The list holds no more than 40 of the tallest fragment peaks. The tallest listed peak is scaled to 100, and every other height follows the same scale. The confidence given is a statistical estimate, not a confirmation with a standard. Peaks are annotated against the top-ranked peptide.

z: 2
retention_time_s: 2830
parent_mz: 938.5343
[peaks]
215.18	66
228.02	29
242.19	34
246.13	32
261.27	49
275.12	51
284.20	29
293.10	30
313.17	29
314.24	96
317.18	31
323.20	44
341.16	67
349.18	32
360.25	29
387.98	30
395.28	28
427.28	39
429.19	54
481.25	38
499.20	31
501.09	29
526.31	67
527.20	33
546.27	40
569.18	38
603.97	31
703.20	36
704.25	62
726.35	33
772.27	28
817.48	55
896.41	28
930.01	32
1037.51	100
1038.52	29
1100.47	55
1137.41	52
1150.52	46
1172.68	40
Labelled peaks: y2-H2O (228.02), b2 (242.19), y2 (246.13), a3 (313.17), y3 (317.18), b3-H2O (323.20), b3 (341.16), b5-H2O (481.25), b5 (499.20), y5 (546.27), y7 (704.25), b8 (726.35), y8 (817.48), b10 (896.41), y10 (1037.51), y10 13C (1038.52), y11 (1150.52), b12 (1172.68)
Leading candidate: KLVGTGGLLGYLGTNDAVK
Probability: 99%
Mass error: +4.0 ppm | Explained intensity: 45% | Source protein: Probable butyrate kinase (buk, P54532) | Protein's organism: Bacillus subtilis

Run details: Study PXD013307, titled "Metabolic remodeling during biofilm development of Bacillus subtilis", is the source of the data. Organism: Bacillus subtilis subsp. subtilis NCIB 3610 = ATCC 6051 = DSM 10. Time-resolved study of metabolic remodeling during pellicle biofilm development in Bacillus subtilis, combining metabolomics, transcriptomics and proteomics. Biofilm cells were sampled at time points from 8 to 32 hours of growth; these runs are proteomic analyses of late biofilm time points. Proteins were digested with trypsin. Fragmentation used: HCD. MS2 resolution: low (0.5 m/z tolerance).